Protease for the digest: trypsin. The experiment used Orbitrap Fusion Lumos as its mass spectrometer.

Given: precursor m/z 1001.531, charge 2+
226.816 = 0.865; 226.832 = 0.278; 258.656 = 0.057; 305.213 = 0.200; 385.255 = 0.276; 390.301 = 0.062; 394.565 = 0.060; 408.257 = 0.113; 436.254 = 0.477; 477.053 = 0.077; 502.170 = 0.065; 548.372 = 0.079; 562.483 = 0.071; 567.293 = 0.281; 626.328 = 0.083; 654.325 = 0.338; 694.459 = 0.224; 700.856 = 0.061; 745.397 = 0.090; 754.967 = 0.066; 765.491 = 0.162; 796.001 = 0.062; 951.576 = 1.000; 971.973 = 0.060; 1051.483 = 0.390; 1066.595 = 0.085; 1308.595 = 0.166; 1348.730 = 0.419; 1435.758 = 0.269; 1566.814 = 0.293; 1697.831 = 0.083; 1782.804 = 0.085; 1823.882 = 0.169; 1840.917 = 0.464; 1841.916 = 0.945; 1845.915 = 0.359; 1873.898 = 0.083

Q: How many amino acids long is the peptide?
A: Residues: 15.

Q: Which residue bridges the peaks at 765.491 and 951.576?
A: Measured gap 186.085 versus residue mass 186.079: a match to tryptophan (W).

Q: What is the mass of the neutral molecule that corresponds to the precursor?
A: Mass (neutral) 2001.047 Da, computed as (m/z − 1.00728) × 2.

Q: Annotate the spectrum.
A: 305.213 = cleaved tag, 385.255 = y3+, 408.257 = a1+, 436.254 = b1+, 567.293 = b2+, 626.328 = a3+, 654.325 = b3+, 694.459 = y6+, 765.491 = y7+, 951.576 = y8+, 1051.483 = b7+, 1066.595 = y9+, 1308.595 = b9+, 1348.730 = y12+, 1435.758 = y13+, 1566.814 = y14+, 1697.831 = b13-NH3+

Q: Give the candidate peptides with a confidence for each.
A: {"(+304.21)-MMSPNADWAPVLPIR": "99%"}

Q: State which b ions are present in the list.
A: b1, b2, b3, b7 and b9.